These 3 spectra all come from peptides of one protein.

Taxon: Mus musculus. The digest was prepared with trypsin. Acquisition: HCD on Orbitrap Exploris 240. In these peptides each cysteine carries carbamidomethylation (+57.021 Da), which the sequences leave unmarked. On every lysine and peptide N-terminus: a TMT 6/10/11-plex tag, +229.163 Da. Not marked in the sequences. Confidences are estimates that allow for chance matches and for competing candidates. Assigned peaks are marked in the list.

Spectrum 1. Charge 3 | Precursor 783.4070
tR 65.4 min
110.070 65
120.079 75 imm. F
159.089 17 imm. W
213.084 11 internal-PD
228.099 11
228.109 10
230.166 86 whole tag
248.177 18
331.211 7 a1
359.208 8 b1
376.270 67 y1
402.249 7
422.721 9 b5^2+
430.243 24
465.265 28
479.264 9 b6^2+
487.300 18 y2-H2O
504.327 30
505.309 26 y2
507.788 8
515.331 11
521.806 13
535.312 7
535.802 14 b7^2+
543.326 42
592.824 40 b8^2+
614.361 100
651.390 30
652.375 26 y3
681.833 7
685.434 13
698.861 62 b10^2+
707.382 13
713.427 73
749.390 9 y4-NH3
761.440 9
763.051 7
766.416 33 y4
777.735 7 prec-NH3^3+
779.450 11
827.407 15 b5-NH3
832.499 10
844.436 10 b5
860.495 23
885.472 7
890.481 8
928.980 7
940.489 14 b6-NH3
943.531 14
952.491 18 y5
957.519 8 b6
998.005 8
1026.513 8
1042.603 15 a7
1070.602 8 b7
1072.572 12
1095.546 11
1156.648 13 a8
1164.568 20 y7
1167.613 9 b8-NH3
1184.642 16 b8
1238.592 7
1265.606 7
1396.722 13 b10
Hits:
1. ENRQSIINPDWNFEK (confident)

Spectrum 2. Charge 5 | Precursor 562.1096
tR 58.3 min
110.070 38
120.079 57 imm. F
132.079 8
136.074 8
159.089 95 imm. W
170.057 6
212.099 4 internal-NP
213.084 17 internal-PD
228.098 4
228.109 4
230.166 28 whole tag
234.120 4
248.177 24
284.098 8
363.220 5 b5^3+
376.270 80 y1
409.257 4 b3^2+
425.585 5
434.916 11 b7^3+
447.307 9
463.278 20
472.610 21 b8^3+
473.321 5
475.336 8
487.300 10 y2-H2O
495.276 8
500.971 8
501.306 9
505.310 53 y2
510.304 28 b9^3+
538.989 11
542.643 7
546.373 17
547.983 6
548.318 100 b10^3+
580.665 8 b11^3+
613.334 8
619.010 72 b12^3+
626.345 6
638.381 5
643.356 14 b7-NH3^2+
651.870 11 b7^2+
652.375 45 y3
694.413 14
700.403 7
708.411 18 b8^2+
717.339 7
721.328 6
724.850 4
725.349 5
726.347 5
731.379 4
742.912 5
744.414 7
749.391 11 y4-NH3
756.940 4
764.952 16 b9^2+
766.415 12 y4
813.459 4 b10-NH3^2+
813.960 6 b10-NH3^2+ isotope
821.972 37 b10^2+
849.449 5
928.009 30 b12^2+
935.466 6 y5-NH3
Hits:
1. TKENRQSIINPDWNFEK (confident)

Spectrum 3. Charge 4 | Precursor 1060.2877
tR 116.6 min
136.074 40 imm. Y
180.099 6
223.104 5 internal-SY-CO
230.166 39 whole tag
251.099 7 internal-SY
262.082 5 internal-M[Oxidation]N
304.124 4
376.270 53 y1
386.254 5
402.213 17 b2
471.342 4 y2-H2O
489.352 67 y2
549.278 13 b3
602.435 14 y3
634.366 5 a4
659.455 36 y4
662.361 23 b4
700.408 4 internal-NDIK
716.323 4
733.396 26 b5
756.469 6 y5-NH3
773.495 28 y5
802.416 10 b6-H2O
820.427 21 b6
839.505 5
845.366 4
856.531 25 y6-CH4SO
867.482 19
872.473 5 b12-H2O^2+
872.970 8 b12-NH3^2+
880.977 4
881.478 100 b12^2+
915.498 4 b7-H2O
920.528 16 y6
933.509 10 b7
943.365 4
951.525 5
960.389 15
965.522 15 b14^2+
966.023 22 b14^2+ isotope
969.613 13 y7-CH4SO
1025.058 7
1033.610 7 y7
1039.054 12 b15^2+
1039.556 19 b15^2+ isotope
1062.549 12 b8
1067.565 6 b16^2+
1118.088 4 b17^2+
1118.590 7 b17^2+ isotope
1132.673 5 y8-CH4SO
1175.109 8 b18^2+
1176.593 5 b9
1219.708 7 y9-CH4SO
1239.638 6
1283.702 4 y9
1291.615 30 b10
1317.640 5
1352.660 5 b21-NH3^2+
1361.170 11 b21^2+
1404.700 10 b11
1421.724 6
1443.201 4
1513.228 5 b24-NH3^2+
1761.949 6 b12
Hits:
1. GDFLASLENDIKPAFGTNQEDYASYIM[Oxidation]NGIIK (confident)

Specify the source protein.
Vesicle-fusing ATPase (Nsf, P46460).

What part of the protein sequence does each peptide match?
TKENRQSIINPDWNFEK (201-217), ENRQSIINPDWNFEK (203-217), GDFLASLENDIKPAFGTNQEDYASYIMNGIIK (478-509).

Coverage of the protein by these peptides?
The sequence coverage is 49 of 744 residues, equal to 7%.